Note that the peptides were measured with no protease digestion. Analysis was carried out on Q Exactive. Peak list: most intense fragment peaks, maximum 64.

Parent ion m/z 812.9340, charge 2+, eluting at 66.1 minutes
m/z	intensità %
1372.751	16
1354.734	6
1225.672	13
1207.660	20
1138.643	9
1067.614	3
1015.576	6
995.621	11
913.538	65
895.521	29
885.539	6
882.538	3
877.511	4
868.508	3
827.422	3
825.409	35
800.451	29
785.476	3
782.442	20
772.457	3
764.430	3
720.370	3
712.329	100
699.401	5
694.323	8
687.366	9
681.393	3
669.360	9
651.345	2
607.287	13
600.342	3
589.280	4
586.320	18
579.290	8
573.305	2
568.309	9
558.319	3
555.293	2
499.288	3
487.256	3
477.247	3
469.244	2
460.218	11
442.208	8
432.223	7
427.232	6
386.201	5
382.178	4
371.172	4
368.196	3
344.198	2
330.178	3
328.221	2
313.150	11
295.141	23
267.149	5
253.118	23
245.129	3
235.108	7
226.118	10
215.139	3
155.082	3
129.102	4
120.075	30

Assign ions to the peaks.
253.118,y2
712.329,y7
825.409,y8
386.201,b4
487.256,b5
586.320,b6
687.366,b7
800.451,b8
913.538,b9
1067.614,b11
1138.643,b12
1225.672,b13
1372.751,b14
235.108,y2-18
382.178,y3-18
694.323,y7-18
368.196,b4-18
469.244,b5-18
568.309,b6-18
669.360,b7-18
782.442,b8-18
895.521,b9-18
1207.660,b13-18
1354.734,b14-18
772.457,a8
885.539,a9
155.082,int. PG
215.139,int. TI
226.118,int. PGA
313.150,int. PGAS
328.221,int. TIL
460.218,int. PGASF
607.287,int. PGASFF

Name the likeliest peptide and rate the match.
AGKETVTILPGASFFS
Match confidence: very strong

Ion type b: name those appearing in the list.
b4, b5, b6, b7, b8, b9, b11, b12, b13 and b14.